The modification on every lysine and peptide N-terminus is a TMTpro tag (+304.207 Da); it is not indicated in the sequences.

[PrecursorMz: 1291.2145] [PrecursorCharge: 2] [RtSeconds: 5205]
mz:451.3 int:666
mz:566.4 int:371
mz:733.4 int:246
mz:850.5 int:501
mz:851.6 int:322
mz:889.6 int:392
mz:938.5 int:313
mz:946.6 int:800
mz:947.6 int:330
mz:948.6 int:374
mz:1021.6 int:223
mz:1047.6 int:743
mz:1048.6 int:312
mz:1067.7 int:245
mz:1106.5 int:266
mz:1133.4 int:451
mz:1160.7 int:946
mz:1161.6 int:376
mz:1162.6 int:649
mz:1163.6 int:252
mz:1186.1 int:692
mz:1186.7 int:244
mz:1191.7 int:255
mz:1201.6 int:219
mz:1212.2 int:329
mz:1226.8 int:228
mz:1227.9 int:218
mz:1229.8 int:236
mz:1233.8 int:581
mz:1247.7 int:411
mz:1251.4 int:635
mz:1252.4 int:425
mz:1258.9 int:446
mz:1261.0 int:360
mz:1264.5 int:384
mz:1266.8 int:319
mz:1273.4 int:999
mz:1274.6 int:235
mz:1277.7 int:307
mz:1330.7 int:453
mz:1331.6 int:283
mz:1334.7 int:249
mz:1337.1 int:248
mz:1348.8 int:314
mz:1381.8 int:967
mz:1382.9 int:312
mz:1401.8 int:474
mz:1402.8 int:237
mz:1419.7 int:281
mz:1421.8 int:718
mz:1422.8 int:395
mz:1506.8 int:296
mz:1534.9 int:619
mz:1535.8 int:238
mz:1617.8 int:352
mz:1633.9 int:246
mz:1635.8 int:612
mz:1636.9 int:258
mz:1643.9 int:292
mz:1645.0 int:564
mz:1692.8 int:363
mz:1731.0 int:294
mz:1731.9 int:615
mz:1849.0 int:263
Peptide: EEGLSQVLSTASEGPLIDK
P(correct): 99%
Theoretical neutral mass: 2580.4144 Da
Explained intensity: 52%
Bond coverage: 12 of 18
Residues whose order the peaks leave open: E1-L4, S5-Q6, P15-I17
Peaks accounted for: y(1) 451.3 | y(2) 566.4 | b(4) 733.4 | y(5) 889.6 | y(6) 946.6 | y(6) 13C 947.6 | b(6) 948.6 | b(7) 1047.6 | b(7) 13C 1048.6 | b(8) 1160.7 | b(8) 13C 1161.6 | y(8) 1162.6 | y(8) 13C 1163.6 | b(9)-18 1229.8 | y(9) 1233.8 | b(9) 1247.7 | b(10)-18 1330.7 | b(10)-18 13C 1331.6 | y(10) 1334.7 | b(10) 1348.8 | b(11)-18 1401.8 | b(11) 1419.7 | y(11) 1421.8 | y(11) 13C 1422.8 | b(12) 1506.8 | y(12) 1534.9 | y(12) 13C 1535.8 | y(13) 1633.9 | b(13) 1635.8 | b(13) 13C 1636.9 | b(14) 1692.8 | y(15) 1849.0

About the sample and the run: Organism: Homo sapiens. The sample: strain: HEK293T; material: cultured cells; extract: AHA-labelled newly synthesized proteins, streptavidin enrichment. Protein digestion was performed with trypsin. MS instrument: Orbitrap Fusion Lumos | fragmentation: CID. Fragment m/z values are accurate only to about 0.5.